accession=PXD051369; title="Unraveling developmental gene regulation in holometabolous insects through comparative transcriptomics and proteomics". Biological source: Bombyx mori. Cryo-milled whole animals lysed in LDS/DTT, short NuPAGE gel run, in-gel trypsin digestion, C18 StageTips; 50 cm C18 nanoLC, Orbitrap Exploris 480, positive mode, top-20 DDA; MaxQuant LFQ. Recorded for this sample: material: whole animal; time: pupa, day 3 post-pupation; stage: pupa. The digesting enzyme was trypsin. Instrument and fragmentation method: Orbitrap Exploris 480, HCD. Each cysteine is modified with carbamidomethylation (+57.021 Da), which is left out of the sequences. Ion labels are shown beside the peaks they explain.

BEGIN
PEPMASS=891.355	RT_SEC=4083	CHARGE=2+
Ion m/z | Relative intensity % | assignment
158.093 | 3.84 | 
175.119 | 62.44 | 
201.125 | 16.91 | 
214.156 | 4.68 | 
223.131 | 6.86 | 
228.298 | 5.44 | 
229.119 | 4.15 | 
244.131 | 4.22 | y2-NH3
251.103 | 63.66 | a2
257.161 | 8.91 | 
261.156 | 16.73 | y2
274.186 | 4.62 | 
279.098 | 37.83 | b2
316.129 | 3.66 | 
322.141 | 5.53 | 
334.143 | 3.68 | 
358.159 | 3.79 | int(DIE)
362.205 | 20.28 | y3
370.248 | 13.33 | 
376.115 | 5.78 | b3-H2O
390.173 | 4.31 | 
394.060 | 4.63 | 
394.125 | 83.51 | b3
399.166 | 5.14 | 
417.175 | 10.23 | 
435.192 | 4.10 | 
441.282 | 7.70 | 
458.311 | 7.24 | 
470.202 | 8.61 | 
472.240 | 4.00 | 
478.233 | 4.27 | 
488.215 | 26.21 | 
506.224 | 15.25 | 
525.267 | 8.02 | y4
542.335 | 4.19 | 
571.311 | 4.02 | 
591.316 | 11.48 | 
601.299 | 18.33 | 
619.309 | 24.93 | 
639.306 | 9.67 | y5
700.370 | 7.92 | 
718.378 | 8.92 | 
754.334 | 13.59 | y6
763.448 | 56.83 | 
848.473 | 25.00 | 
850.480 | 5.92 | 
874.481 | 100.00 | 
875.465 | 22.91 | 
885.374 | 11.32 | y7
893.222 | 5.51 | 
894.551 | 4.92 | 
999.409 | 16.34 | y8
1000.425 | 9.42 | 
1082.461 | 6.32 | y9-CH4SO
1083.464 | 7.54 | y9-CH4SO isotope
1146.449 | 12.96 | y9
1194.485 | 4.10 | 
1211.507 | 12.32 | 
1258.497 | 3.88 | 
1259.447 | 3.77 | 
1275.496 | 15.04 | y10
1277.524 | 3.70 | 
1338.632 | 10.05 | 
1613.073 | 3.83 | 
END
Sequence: DYDIEM(+15.99)NMDNYTNK
ID confidence: very high, 99%
Intensity explained: 36%